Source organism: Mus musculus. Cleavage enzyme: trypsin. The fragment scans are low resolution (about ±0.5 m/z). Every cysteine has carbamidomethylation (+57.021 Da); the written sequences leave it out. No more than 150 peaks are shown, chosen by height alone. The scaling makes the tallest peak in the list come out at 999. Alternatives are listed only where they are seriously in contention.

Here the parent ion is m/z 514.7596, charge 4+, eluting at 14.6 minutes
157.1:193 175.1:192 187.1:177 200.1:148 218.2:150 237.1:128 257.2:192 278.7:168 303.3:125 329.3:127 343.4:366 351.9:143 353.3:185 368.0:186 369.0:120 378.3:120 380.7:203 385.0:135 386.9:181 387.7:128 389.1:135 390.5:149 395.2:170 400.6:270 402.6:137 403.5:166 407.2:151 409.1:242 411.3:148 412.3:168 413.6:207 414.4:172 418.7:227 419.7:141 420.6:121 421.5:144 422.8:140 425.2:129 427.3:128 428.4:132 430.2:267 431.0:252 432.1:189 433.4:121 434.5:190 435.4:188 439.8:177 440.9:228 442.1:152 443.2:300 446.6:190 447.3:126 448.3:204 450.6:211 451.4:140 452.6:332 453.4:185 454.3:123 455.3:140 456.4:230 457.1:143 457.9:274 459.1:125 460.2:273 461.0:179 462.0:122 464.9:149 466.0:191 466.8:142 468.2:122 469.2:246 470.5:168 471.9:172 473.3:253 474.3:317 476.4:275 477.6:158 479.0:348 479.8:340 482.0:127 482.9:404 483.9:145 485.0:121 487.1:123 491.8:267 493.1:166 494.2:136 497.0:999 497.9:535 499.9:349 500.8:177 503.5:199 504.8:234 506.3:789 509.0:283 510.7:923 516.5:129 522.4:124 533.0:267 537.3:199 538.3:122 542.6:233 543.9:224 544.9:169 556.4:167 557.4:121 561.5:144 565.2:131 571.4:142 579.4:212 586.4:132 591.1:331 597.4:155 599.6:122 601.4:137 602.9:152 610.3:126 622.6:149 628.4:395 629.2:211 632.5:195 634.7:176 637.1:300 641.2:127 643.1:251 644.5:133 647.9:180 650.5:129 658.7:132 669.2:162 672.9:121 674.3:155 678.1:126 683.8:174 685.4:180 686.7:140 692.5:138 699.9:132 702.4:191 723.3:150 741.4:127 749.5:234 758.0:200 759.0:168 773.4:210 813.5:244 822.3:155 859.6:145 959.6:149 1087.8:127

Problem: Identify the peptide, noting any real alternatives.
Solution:
1) GVEGAQNQGKKGEANQNQAK - 99%

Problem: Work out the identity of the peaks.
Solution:
157.1 → b(2)
218.2 → y(2)
343.4 → b(4)
452.6 → b(14)(3+)
460.2 → y(4)
591.1 → y(17)(3+)
637.1 → y(12)(2+)
702.4 → y(6)
758.0 → y(14)(2+)
773.4 → y(7)
959.6 → y(9)

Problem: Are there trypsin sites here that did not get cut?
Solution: 2, on the C-terminal side of K10 and K11.

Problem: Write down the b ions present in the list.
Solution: b2, b4 and b14.

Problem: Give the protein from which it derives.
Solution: Ribosome-binding protein 1 (Rrbp1, Q99PL5), residues 381 to 400.

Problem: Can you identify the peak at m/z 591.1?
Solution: Peak at m/z 591.1, assigned y(17)(3+): the last 17 residues (GAQNQGKKGEANQNQAK), charge 3+.